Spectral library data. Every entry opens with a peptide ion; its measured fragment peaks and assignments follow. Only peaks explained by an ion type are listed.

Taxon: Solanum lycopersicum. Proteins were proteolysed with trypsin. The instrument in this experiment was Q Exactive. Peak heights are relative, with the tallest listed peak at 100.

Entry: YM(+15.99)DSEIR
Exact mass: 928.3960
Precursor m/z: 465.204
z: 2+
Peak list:
136.0757: 100 <imm(Y)>
619.3027: 40 <y5>
288.2030: 25 <y2>
175.1196: 24 <y1>
702.3433: 19 <y6-CH4SO>
504.2801: 8 <y4>
766.3471: 7 <y6>
$$$$
Certainty: very high

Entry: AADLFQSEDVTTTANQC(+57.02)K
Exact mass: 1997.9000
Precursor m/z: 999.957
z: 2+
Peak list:
258.1086: 100 <b3>
923.4229: 71 <y8>
1353.6028: 65 <y12>
721.3326: 38 <y6>
371.1925: 37 <b4>
822.3781: 30 <y7>
1022.4864: 30 <y9>
1137.5204: 30 <y10>
620.2806: 29 <y5>
549.2464: 29 <y4>
1464.6283: 29 <y13-NH3>
343.1982: 29 <a4>
1481.6559: 29 <y13>
1266.5658: 16 <y11>
518.2606: 15 <b5>
120.0811: 12 <imm(F)>
307.1440: 12 <y2>
276.1343: 11 <internal FQ>
1628.7173: 11 <y14>
417.1946: 8 <y3-H2O>
$$$$
Certainty: very high

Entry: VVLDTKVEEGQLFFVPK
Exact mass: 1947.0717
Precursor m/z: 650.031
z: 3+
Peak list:
171.1491: 100 <a2>
244.1655: 81 <y2>
129.1024: 47 <y1-H2O>
199.1441: 46 <b2>
120.0810: 40 <imm(F)>
147.1130: 14 <y1>
230.1494: 13 <internal TK>
1193.6270: 12 <y10>
226.1549: 12 <y2-H2O>
637.3710: 9 <y5>
1293.7076: 9 <b12-H2O>
935.5369: 8 <y8>
229.1189: 8 <internal LD>
343.2348: 7 <y3>
201.1242: 4 <internal LD-CO>
761.4235: 4 <y13++>
186.0877: 4 <internal GQ>
458.2616: 4 <internal LDTK>
261.1585: 3 <internal LF>
$$$$
Certainty: very high